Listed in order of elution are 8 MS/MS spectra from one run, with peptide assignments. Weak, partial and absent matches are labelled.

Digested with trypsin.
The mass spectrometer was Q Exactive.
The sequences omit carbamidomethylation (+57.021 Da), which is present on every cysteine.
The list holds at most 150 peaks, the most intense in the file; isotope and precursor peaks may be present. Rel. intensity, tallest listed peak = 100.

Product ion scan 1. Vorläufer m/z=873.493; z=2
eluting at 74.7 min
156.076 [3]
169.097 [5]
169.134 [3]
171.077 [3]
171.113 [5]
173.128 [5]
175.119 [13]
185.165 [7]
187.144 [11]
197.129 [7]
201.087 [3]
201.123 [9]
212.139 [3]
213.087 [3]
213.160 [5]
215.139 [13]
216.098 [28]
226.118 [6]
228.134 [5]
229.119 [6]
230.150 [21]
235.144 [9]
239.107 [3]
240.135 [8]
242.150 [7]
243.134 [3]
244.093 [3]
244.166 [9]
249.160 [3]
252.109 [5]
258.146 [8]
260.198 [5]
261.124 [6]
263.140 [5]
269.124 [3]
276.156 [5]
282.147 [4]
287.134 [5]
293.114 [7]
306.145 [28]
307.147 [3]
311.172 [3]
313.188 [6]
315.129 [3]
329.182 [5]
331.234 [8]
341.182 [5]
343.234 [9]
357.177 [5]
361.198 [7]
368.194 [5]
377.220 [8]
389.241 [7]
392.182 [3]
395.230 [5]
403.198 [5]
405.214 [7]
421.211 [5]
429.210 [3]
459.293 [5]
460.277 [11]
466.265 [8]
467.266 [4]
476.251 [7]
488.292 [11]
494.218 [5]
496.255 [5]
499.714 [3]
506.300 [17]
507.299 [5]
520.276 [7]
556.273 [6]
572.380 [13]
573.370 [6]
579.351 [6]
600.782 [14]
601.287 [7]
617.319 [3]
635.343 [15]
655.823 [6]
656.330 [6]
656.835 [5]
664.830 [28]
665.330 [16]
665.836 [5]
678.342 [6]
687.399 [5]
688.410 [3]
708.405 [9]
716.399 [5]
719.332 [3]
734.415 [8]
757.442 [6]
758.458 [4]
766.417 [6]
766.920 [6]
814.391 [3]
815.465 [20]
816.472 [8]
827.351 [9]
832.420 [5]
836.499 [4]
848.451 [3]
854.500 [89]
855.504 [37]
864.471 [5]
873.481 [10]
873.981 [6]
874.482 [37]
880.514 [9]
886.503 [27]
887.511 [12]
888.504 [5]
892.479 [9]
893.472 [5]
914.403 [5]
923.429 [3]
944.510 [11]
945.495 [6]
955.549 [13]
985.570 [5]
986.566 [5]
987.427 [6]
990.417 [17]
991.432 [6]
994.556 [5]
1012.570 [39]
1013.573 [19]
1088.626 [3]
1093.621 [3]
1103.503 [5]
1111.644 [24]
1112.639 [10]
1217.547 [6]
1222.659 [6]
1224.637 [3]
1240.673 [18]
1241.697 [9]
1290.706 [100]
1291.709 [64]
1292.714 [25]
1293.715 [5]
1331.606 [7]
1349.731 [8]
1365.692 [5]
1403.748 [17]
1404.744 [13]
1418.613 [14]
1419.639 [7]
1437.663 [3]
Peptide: LTKYEVGTPP(ox)ALALEK [65%] or LTKYEVGTP(ox)PALALEK [10%] or another sequence or form [25%]
Too few site-determining ions to place the modification firmly.
Identified fragments, assuming the first: y8 (854.500), y10 (1012.570), y8 iso1 (855.504), y11 (1111.644), y10 iso1 (1013.573), y12 (1240.673), b4 (506.300), y13 (1403.748), b5 (635.343), b2 (215.139), y13 iso1 (1404.744), y9 (955.549), y4 (460.277), a2 (187.144), b4-H2O (488.292), y11 iso1 (1112.639), b3 (343.234), b8 (892.479), b6 (734.415), y2-H2O (258.146), int PP(ox)ALA (466.265), int KYEV (520.276), b2-H2O (197.129), y3 (389.241), y14++ (766.417), y5 (573.370), y7 (757.442), int PP(ox)ALAL (579.351), y14++ iso1 (766.920), y12-H2O (1222.659), y2 (276.156), b4 iso1 (507.299), int PP(ox)AL (395.230), int KYE-H2O (403.198), y10-H2O (994.556), int KYE (421.211), b6-H2O (716.399), int PP(ox)A (282.147), y8-H2O (836.499), int PP(ox)ALA iso1 (467.266), int YEV (392.182), y11-H2O (1093.621)

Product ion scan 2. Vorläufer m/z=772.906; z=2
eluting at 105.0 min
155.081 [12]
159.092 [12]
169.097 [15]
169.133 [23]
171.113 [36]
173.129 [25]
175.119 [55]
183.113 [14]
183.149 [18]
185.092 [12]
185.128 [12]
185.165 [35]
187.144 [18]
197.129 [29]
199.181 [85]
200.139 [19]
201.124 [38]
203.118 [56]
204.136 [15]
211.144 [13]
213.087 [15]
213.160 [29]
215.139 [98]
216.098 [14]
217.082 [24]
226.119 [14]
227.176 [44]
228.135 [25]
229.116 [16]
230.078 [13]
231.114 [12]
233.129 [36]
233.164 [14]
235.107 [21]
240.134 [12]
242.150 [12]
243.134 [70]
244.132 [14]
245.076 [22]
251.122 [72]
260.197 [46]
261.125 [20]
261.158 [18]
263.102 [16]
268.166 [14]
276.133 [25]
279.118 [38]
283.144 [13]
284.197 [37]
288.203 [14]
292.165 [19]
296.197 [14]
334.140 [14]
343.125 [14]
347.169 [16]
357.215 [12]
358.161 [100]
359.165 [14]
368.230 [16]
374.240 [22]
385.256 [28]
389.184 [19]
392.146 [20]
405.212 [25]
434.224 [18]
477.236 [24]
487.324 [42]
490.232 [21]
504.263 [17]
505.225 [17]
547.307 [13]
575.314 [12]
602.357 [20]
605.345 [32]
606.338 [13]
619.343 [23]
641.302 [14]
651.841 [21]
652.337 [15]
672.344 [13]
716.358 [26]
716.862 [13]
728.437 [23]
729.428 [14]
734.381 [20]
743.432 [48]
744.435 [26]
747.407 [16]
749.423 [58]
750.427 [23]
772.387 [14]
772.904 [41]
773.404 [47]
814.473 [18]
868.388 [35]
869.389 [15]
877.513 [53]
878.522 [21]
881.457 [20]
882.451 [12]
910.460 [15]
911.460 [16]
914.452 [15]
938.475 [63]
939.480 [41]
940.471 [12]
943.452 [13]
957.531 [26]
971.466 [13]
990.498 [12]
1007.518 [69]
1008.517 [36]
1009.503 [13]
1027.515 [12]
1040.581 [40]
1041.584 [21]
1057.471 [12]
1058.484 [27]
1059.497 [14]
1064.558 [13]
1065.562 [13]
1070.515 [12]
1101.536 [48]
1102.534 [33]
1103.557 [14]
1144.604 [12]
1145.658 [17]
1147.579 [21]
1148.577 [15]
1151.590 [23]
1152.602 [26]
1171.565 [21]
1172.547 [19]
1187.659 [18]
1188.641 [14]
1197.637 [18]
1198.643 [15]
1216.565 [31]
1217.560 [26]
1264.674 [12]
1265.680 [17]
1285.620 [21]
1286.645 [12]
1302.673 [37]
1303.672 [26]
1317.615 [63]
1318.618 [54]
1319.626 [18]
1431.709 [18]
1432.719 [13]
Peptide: ILTDYGFEGYPLR with an M+1 precursor [99%]
Calculated monoisotopic mass: 1542.7718 Da
Identified fragments: a2 (199.181), y11 (1317.615), y8 (938.475), y1 (175.119), y11 iso1 (1318.618), y9 (1101.536), b2 (227.176), y8 iso1 (939.480), y9 iso1 (1102.534), y5 (605.345), y10 (1216.565), y3 (385.256), y10 iso1 (1217.560), y6 (734.381), y7 (881.457), y11 iso2 (1319.626), y3-NH3 (368.230), y2 (288.203)

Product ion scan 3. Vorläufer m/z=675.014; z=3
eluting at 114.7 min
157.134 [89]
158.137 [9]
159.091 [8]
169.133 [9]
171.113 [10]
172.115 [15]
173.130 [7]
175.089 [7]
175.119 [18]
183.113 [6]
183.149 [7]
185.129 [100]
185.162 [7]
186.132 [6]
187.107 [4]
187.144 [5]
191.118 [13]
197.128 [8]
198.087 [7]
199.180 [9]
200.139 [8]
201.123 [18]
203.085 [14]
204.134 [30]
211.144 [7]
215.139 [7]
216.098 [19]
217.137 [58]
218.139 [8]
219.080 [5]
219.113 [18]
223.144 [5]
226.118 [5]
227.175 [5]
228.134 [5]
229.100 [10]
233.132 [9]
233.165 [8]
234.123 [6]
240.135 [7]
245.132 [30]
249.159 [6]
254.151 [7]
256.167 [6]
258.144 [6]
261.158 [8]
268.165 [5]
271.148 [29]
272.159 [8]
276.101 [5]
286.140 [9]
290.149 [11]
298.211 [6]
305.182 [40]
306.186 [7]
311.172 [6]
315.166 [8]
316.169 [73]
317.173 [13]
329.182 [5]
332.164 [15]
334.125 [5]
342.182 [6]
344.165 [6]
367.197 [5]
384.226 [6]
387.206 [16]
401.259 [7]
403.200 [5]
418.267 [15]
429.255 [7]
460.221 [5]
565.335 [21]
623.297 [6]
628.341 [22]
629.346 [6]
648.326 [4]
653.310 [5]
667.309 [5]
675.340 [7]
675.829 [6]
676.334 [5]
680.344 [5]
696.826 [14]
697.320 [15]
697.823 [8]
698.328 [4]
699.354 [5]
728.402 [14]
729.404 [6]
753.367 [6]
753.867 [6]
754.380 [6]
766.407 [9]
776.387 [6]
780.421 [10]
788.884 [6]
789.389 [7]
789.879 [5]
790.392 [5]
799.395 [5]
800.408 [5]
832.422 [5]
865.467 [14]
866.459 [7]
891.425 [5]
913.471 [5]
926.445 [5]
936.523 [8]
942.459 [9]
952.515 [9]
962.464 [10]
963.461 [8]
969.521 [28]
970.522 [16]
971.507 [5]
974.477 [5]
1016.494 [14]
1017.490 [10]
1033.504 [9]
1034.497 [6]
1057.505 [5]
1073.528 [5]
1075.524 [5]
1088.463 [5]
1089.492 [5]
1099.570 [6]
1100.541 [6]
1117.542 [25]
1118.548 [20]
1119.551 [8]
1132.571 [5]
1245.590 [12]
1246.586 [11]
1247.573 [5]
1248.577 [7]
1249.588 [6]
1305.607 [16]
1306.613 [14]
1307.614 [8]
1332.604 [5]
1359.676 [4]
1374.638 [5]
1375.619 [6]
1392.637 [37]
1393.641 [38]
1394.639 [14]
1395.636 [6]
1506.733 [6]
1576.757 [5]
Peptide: LAMIAISGM(ox)TH(ox)HYFLTGK [40%] or LAM(ox)IAISGM(ox)THHYFLTGK [30%] or another sequence or form [30%]
Too few site-determining ions to place the modification firmly.
Identified fragments, assuming the first: b2 (185.129), a2 (157.134), b3 (316.169), int MI-CO (217.137), y3 (305.182), y12-H2O iso1 (1393.641), y12-H2O (1392.637), int MI (245.132), y2 (204.134), y5 (565.335), y4-NH3++ (201.123), y11-H2O (1305.607), int AMIA (387.206), y4 (418.267), y12-NH3++ (697.320), y6 (728.402), int AM (203.085), y12-H2O iso2 (1394.639), y11-H2O iso1 (1306.613), y12-H2O++ (696.826), b3 iso1 (317.173), a2 iso1 (158.137), int AIS (272.159), y11-H2O iso2 (1307.614), int LT-H2O (197.128), y12-NH3++ iso1 (697.823), int FL (261.158), int FL-CO (233.165), int MI-CO iso1 (218.139), int LT (215.139), int ISG-H2O (240.135), a4 (401.259), y3 iso1 (306.186), int AM-CO (175.089), b4 (429.255), y14-H2O++ iso1 (789.389), y10-H2O (1248.577), int AIS-H2O (254.151), int IAI (298.211), int ISG (258.144), b2 iso1 (186.132), y14-H2O++ (788.884), y13-H2O++ (753.367), y13-H2O++ iso1 (753.867), y12-H2O iso3 (1395.636), y6 iso1 (729.404), y10-H2O iso1 (1249.588), int AISG (329.182), int LT-CO (187.144), y11-H2O++ (653.310), y14-H2O (1576.757), y12-NH3++ iso2 (698.328), y2-NH3 (187.107)

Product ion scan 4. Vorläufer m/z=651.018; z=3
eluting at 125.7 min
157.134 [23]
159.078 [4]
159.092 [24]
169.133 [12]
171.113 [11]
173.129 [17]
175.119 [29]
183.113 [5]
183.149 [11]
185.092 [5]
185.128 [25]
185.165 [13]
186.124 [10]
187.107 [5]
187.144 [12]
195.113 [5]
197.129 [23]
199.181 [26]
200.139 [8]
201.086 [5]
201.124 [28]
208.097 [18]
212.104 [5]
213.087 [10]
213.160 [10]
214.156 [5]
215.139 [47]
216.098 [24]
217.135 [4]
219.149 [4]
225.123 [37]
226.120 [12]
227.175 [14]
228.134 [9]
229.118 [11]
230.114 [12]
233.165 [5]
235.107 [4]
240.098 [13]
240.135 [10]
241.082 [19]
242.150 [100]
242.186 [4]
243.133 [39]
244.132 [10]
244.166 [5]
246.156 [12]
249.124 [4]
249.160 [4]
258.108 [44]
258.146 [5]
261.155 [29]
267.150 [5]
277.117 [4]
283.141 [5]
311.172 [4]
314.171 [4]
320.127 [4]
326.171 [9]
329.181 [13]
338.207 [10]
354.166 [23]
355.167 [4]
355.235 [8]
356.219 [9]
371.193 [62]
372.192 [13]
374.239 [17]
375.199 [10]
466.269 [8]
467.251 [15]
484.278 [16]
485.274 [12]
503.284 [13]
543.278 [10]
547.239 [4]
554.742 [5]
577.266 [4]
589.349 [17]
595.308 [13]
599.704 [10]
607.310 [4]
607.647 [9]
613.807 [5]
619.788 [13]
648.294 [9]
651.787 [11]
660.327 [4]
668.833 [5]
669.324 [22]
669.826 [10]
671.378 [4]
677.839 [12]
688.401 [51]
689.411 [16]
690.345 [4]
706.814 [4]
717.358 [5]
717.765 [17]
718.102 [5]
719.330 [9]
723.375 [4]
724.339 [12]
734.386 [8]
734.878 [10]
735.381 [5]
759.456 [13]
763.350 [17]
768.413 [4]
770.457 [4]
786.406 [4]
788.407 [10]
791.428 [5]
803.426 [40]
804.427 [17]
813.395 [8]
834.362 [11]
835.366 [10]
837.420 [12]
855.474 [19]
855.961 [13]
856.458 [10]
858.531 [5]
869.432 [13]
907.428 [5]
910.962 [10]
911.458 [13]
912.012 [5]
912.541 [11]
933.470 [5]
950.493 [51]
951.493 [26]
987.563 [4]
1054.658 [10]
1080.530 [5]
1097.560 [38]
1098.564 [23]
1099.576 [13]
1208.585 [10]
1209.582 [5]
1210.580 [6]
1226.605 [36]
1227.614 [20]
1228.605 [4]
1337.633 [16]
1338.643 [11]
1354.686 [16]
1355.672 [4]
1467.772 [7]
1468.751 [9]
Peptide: VAVVDLAGEP(ox)TVVHPEFR [10%] or VAVVDLAGEPTVVHP(ox)EFR [10%] or VAVVDLAGEPTVVH(ox)PEFR [5%] or another sequence or form [75%]
Too few site-determining ions to place the modification firmly.
Identified fragments, assuming the first: y9 (1097.560), y10 (1226.605), y1 (175.119), y9 iso1 (1098.564), y12-NH3++ (669.324), y10 iso1 (1227.614), y12-NH3 (1337.633), b5 (484.278), y12 (1354.686), y9 iso2 (1099.576), y12++ (677.839), y3++ (226.120), y12-NH3 iso1 (1338.643), b2 (171.113), y10-H2O (1208.585), y12-NH3++ iso1 (669.826), y13++ (734.386), b5-H2O (466.269), y13 (1467.772), y10-H2O iso2 (1210.580), y9-NH3 (1080.530), y10++ (613.807), y10-H2O iso1 (1209.582), y12-H2O++ (668.833), a3 (242.186)

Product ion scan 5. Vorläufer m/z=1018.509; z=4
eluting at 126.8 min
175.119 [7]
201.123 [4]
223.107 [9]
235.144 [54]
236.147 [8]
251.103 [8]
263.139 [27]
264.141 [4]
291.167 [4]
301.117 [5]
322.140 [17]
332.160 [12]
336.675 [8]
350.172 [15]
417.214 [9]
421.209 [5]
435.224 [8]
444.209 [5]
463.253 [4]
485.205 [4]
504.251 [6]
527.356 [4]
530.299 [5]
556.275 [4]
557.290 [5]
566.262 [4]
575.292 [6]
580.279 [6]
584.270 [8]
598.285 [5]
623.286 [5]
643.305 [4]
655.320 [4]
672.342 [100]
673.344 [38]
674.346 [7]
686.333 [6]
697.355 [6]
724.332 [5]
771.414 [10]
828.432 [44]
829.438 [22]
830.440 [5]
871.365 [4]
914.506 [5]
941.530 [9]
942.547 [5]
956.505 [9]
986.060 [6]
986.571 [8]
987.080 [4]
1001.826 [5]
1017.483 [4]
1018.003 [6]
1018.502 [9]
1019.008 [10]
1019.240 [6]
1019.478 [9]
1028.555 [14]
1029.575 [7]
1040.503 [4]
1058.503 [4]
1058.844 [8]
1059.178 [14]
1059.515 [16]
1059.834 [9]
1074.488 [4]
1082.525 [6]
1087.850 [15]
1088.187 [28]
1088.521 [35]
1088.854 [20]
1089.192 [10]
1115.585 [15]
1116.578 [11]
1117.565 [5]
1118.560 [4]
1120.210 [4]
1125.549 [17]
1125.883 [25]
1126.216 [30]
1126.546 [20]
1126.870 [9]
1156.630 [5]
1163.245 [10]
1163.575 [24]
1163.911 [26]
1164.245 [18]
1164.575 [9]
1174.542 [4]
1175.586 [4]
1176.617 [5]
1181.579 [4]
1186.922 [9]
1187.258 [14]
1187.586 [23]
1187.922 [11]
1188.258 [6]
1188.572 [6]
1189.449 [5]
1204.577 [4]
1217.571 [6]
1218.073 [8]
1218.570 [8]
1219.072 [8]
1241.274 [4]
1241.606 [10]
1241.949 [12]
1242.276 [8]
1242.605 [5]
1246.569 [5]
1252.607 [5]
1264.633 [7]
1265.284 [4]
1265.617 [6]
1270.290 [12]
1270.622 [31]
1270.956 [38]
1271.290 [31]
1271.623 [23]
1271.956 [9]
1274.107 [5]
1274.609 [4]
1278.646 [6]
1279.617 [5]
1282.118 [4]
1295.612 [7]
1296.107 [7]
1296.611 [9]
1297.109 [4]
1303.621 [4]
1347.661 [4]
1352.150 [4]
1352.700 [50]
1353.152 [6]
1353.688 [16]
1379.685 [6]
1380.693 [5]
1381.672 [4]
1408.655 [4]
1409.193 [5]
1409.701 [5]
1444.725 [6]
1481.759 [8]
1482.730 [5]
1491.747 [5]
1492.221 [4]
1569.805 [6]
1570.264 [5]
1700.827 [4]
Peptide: YVSYALLSGDSSVLEDRCLNGLKETYSSLGVPASGNAR plus a sodium ion in place of a proton (+21.982 Da), site not determined [90%]
Identified fragments: y7 (672.342), a2 (235.144), y9 (828.432), y7 iso1 (673.344), y36+++ iso2 (1270.956), y31+++ iso2 (1088.521), y36+++ iso1 (1270.622), y36+++ iso3 (1271.290), y32+++ iso2 (1126.216), y31+++ iso1 (1088.187), b2 (263.139), y33+++ iso2 (1163.911), y32+++ iso1 (1125.883), y33+++ iso1 (1163.575), y34+++ iso2 (1187.586), y9 iso1 (829.438), y31+++ iso3 (1088.854), y32+++ iso3 (1126.546), y33+++ iso3 (1164.245), int SYA (322.140), y32+++ (1125.549), b3 (350.172), y12 (1115.585), y31+++ (1087.850), y34+++ iso1 (1187.258), y11 (1028.555), b3-H2O (332.160), y36+++ (1270.290), y35+++ iso2 (1241.949), y34+++ iso3 (1187.922), y35+++ iso1 (1241.606), y33+++ (1163.245), y8 (771.414), y4 (417.214), int SY-CO (223.107), y10 (941.530), y34+++ (1186.922), prec++++ (1018.502), y7++ (336.675), y28-H2O++ (1481.759), b5 (584.270), y35+++ iso3 (1242.276), int SY (251.103), a2 iso1 (236.147), int SYAL (435.224), y1 (175.119), y7 iso2 (674.346), y13 (1278.646), y5 (504.251), y14 (1379.685), b6 (697.355), y6 (575.292), y9 iso2 (830.440), int VSYA (421.209), y14 iso1 (1380.693), int LS (201.123), b2 iso1 (264.141), a5 (556.275), y22++ (1175.586), b23++ (1282.118), y35+++ (1241.274), b5-H2O (566.262), y7-NH3 (655.320)

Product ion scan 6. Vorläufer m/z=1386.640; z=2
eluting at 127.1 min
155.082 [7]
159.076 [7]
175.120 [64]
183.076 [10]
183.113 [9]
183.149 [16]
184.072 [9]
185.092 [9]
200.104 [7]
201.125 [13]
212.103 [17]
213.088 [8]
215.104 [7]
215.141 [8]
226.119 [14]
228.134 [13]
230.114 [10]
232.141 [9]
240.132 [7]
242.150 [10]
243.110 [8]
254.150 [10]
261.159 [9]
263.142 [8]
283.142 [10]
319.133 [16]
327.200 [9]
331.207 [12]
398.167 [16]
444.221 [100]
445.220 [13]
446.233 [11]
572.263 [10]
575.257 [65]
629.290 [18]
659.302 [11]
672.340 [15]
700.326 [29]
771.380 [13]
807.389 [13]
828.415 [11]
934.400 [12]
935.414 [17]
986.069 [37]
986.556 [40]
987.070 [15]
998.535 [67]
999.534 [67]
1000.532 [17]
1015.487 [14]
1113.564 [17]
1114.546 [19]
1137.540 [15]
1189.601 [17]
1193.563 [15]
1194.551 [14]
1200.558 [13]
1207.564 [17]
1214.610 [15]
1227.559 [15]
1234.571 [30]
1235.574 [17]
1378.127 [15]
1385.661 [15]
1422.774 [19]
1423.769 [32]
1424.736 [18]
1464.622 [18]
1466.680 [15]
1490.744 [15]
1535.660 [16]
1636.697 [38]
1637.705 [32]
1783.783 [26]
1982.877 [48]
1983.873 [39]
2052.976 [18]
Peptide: TTDVTGTIAQFTADDGTAAEMVMPGDR with an M+1 precursor [90%]
Calculated monoisotopic mass: 2770.2426 Da
Identified fragments: y4 (444.221), b6 (575.257), y1 (175.120), y19 (1982.877), y19 iso1 (1983.873), y16 (1636.697), y16 iso1 (1637.705), y12 (1234.571), y17 (1783.783), y14 (1464.622), y12 iso1 (1235.574), int GTA-H2O (212.103), y15 (1535.660), y24++ (1227.559), y4 iso1 (445.220), b8-H2O (771.380), y8 (934.400), int GTA (230.114), b2-H2O (185.092)

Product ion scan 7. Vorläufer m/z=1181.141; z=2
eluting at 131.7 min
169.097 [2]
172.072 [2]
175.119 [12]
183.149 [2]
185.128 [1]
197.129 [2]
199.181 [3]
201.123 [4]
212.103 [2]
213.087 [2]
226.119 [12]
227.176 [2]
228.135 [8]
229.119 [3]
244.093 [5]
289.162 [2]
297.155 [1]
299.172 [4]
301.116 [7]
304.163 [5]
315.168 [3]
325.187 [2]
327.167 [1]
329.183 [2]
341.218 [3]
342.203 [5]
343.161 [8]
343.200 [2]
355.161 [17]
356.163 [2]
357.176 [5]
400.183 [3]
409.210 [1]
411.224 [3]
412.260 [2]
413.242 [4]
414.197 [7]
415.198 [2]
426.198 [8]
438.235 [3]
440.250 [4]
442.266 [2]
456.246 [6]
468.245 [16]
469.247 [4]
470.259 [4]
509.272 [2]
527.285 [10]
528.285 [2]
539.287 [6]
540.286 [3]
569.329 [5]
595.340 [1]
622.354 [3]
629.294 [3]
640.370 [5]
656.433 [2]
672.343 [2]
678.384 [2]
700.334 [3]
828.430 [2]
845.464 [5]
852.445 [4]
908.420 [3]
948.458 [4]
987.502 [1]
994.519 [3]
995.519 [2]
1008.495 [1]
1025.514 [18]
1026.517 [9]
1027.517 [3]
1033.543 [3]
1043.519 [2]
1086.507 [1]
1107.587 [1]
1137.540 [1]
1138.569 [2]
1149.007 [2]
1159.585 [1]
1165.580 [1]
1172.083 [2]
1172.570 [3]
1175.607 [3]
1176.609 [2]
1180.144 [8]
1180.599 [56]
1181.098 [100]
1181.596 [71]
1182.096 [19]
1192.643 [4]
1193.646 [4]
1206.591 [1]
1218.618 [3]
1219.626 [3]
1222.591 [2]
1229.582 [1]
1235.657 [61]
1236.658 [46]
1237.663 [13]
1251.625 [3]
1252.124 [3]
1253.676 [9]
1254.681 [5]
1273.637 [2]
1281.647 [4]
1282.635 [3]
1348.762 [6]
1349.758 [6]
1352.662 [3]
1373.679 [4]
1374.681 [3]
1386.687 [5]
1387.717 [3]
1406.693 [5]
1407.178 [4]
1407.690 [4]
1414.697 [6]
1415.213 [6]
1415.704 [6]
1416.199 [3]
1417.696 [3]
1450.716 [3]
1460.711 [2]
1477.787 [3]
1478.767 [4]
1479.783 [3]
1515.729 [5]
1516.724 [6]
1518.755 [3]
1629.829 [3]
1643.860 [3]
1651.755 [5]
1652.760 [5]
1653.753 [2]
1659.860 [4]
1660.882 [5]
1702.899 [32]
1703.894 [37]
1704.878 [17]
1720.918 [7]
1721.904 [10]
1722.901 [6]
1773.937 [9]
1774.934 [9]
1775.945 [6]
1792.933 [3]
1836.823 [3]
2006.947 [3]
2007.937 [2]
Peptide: LLDAGVAPQEIPLPHEFLMNR with an M+1 precursor [98%]
Calculated monoisotopic mass: 2359.2358 Da
Identified fragments: y10-H2O (1235.657), y10-H2O iso1 (1236.658), y14-NH3 (1703.894), y14-H2O (1702.899), y8-H2O (1025.514), int PQE (355.161), int PQEI (468.245), y10-H2O iso2 (1237.663), y1 (175.119), y15-H2O iso1 (1774.934), y15-H2O (1773.937), y8-H2O iso1 (1026.517), int DAGV (343.161), int APQE (426.198), int AGV (228.135), y14 (1720.918), y15-H2O iso2 (1775.945), b6 (569.329), int DAG (244.093), b7 (640.370), b3 (342.203), int LDAG (357.176), y12-NH3 (1478.767), int AGVA (299.172), b5 (470.259), b4 (413.242), y14-NH3++ (852.445), int PQEI iso1 (469.247), b7-H2O (622.354), a2 (199.181), y8-H2O iso2 (1027.517), y12-H2O (1477.787), b10 (994.519), int GVAP (325.187), a5 (442.266), y8 (1043.519), y9-H2O (1138.569), int PQE iso1 (356.163), b2 (227.176), b10 iso1 (995.519), int PQEIPL (678.384), y2 (289.162), int APQ (297.155), b11 (1107.587)

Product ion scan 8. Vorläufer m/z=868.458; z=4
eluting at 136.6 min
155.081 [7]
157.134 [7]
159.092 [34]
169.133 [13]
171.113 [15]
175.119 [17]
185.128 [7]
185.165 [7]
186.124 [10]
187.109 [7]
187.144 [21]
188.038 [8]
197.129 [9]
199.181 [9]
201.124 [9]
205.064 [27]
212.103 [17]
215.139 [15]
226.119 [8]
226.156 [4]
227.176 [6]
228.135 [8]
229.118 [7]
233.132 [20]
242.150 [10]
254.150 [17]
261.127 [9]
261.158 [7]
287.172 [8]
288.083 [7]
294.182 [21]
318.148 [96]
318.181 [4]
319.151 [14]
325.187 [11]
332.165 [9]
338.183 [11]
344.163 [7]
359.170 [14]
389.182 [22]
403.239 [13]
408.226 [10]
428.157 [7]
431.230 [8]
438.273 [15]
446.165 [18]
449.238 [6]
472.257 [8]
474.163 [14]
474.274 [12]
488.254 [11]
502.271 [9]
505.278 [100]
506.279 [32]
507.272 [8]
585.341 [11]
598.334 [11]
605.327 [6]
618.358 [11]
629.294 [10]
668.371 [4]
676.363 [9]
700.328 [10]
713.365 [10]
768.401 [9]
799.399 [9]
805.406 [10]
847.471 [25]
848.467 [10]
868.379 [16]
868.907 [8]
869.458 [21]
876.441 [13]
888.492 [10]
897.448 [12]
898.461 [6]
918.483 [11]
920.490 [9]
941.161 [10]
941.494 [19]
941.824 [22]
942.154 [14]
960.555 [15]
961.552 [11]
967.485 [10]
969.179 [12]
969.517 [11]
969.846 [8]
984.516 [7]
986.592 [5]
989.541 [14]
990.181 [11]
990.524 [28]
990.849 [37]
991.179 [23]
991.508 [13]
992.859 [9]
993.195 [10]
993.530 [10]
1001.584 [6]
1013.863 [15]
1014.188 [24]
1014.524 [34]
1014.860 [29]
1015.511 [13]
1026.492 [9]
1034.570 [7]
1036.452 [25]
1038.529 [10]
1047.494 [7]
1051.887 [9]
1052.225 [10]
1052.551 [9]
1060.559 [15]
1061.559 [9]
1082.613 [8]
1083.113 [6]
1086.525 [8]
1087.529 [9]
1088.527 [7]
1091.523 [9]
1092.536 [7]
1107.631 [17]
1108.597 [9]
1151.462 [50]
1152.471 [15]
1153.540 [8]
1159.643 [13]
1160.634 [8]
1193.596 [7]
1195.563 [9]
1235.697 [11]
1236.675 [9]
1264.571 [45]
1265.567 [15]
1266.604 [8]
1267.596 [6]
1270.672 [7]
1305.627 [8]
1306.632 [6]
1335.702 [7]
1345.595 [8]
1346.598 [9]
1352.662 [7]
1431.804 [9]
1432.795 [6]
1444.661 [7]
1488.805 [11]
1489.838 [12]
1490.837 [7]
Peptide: LAM(ox)IAFGGMMQHYLLTGKGPVQFITQIPNFK with an M+3 precursor [45%] or LAM(ox)IAFGGMMQ(deam)HYLLTGKGPVQFITQIPNFK with an M+2 precursor [25%] or LAM(ox)IAFGGMMQHYLLTGKGPVQ(deam)FITQIPNFK with an M+2 precursor [10%] or another sequence or form [20%]
A deamidated peptide is hard to tell from a heavier isotope of the unmodified one.
Identified fragments, assuming the first: y4 (505.278), y4 iso1 (506.279), y7 (847.471), y2 (294.182), y9 (1107.631), y8 (960.555), y8 iso1 (961.552), y5 (618.358), y4-NH3 (488.254), y7 iso1 (848.467), y3 (408.226), b3 (332.165), y12 (1431.804), y19++ (1082.613), b2 (185.128), a2 (157.134), y19++ iso1 (1083.113)